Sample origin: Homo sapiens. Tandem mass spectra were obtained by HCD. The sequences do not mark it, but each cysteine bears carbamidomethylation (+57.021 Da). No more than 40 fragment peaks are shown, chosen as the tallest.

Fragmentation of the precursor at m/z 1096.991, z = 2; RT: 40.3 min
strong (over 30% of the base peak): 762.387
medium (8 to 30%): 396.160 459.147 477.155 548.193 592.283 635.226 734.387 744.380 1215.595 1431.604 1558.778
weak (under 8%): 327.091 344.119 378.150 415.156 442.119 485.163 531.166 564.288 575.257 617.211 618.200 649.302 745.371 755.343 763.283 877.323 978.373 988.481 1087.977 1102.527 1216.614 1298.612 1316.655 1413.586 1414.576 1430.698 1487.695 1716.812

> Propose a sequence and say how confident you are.
HGSNPVGLPENLTNGASAGNGDD, confident, 99%

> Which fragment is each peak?
344.119 → int(GNGD)
378.150 → b4-H2O
396.160 → b4
459.147 → y5-H2O
477.155 → y5
531.166 → y6-NH3
548.193 → y6
564.288 → a6
575.257 → b6-NH3
592.283 → b6
617.211 → y7-H2O
618.200 → y7-NH3
635.226 → y7
649.302 → b7
734.387 → a8
745.371 → b8-NH3
762.387 → b8
763.283 → y9
877.323 → y10
978.373 → y11
988.481 → b10
1087.977 → prec-H2O^2+
1102.527 → b11
1215.595 → b12
1316.655 → b13
1413.586 → y15-H2O
1414.576 → y15-NH3
1430.698 → b14
1431.604 → y15
1487.695 → b15
1558.778 → b16
1716.812 → b18